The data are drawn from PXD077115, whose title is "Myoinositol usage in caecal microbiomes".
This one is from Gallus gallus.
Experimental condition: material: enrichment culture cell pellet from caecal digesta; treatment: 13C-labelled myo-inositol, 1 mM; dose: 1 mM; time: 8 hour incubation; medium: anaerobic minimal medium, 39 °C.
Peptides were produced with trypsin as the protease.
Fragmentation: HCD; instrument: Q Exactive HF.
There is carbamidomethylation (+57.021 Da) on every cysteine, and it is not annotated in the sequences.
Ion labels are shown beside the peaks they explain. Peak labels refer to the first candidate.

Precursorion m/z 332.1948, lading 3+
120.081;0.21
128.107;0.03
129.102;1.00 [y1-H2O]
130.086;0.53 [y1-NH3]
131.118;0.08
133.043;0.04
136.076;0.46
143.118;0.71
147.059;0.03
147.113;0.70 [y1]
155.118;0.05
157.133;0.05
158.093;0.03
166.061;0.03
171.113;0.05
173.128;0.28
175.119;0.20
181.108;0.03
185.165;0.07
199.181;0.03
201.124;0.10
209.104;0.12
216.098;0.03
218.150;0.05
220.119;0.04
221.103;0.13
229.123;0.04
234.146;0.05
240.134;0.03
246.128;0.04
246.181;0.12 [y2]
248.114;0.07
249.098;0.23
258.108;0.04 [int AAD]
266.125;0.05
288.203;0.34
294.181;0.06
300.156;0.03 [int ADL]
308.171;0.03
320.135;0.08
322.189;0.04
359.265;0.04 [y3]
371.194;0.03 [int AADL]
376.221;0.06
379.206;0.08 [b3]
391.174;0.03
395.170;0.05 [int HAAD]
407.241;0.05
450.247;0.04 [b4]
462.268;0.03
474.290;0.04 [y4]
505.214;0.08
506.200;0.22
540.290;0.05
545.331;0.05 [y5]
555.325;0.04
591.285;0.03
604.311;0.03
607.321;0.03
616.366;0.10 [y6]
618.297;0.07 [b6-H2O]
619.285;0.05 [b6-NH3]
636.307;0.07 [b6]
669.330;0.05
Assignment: LQHAADLVK
Confidence: 99%
Modifications: none | Formula: C44H75N13O13 | Monoisotopic mass: 993.5607 Da | Error: +1.8 ppm | Bonds covered: 6 of 8 | Protein match: Programmed cell death 6-interacting protein (PDCD6IP, Q5ZJ70) | Residues: 281-289 | Observed mass: 993.563 Da | Residues whose order the peaks leave open: L1-H3